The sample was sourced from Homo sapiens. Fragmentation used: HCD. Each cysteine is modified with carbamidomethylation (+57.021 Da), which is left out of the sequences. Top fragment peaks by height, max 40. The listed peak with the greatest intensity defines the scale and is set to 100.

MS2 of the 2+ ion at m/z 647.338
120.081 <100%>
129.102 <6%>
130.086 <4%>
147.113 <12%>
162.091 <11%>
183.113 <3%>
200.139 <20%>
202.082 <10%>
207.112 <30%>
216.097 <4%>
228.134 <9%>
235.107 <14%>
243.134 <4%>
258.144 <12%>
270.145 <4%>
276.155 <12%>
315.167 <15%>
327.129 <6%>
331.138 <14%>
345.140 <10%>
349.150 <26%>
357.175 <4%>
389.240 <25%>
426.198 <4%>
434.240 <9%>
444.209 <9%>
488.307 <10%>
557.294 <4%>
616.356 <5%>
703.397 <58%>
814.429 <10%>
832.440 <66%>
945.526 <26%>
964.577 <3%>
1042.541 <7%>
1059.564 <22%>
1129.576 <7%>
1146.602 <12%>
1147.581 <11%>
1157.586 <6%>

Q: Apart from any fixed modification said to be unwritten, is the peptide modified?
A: Modifications to report: none.

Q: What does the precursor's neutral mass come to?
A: The expression (m/z − 1.00728) × 2 evaluates to 1292.661 Da.

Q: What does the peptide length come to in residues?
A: 11 residues.

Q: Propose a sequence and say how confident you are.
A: FSNLESQVLEK (99%)

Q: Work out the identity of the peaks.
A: [(147.113, "y1 +K"), (276.155, "y2 +E"), (389.240, "y3 +L"), (488.307, "y4 +V"), (703.397, "y6 +SQ"), (832.440, "y7 +E"), (945.526, "y8 +L"), (1059.564, "y9 +N"), (1146.602, "y10 +S"), (235.107, "b2 +FS"), (349.150, "b3 +N"), (129.102, "y1-H2O"), (130.086, "y1-NH3"), (258.144, "y2-H2O"), (814.429, "y7-H2O"), (1042.541, "y9-NH3"), (1129.576, "y10-NH3"), (331.138, "b3-H2O"), (207.112, "a2"), (200.139, "NL-CO internal"), (202.082, "SN internal"), (216.097, "SQ internal"), (228.134, "NL internal"), (243.134, "LE internal"), (315.167, "SNL internal"), (327.129, "ESQ-H2O internal"), (345.140, "ESQ internal"), (357.175, "NLE internal"), (444.209, "SNLE internal"), (120.081, "imm. F")]

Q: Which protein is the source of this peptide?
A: Tubulin-specific chaperone C (TBCC, Q15814), residues 186 to 196.

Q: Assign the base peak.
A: m/z 120.081 is imm. F: the immonium ion of phenylalanine.

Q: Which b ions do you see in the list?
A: b2 and b3.